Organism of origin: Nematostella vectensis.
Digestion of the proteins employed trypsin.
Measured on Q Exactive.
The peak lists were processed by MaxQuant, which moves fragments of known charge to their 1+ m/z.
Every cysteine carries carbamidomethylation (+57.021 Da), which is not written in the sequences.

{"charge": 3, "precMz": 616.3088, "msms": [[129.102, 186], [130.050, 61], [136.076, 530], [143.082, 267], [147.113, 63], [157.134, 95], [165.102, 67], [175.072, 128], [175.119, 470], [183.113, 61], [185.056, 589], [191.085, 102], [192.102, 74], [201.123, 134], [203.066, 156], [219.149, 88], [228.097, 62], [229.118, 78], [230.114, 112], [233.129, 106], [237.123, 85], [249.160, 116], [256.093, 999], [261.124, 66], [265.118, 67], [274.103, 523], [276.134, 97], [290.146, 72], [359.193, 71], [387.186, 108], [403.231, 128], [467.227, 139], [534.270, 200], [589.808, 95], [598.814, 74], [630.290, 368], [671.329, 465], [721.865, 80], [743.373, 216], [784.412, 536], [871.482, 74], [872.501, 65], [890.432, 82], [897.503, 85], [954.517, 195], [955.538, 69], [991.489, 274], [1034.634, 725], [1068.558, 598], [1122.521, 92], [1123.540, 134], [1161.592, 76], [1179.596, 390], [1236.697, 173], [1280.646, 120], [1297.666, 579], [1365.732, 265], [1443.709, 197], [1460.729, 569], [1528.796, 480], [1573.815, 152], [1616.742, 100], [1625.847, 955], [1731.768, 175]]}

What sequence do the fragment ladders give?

The uncharged mass of the precursor at m/z 616.3088 (3+) is 1845.905 Da.

Here is the y series, read from the C-terminus and starting from water plus a proton (19.018):
y1 175.119: +156.101 = R
y2 290.146: +115.027 = D
y3 403.231: +113.085 = L/I
y4 534.270: +131.039 = M
y5 671.329: +137.059 = H
y6 784.412: +113.083 = L/I
y7 897.503: +113.091 = L/I
y8 954.517: +57.014 = G
y9 1068.558: +114.041 = N
y11 1297.666: +229.108 = perhaps Q + T (order unknown)
y12 1460.729: +163.063 = Y
y13 1573.815: +113.086 = L/I
Delta mass, final y ion to intact peptide (MH+): 273.10 = perhaps C(+57.02) + L/I, or S + W (order unknown)

From the N-terminus, the b series, with one proton (1.007) as its origin:
b2 203.066: +202.059 = perhaps A + M, or D + S (order unknown)
b3 274.103: +71.037 = A
b4 387.186: +113.083 = L/I

Result: [202.059 Da]ALY[229.108 Da]NGLLHMLDR, incomplete where a mass is shown. L stands for leucine or isoleucine, which have the same mass.

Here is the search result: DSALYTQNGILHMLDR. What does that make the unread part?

202.059 = DS (calculated 202.059)
229.108 = TQ (calculated 229.106)
Peptide mass: 1845.904 Da (calculated).

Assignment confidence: confident
Marked peaks:
m/z 256.093: b3-18
m/z 1068.558: y9
m/z 185.056: b2-18
m/z 1297.666: y11
m/z 1460.729: y12
m/z 784.412: y6
m/z 136.076: immonium Y
m/z 274.103: b3
m/z 175.119: y1
m/z 671.329: y5
m/z 1179.596: y10-17
m/z 534.270: y4
m/z 1443.709: y12-17
m/z 954.517: y8
m/z 203.066: b2
m/z 1573.815: y13
m/z 201.123: internal LD-28
m/z 175.072: a2
m/z 403.231: y3
m/z 1280.646: y11-17
m/z 230.114: internal TQ
m/z 387.186: b4
m/z 589.808: y10-18^2
m/z 897.503: y7
m/z 237.123: internal YT-28
m/z 721.865: y12-18^2
m/z 229.118: internal LD
m/z 598.814: y10^2
m/z 290.146: y2
m/z 359.193: a4
m/z 265.118: internal YT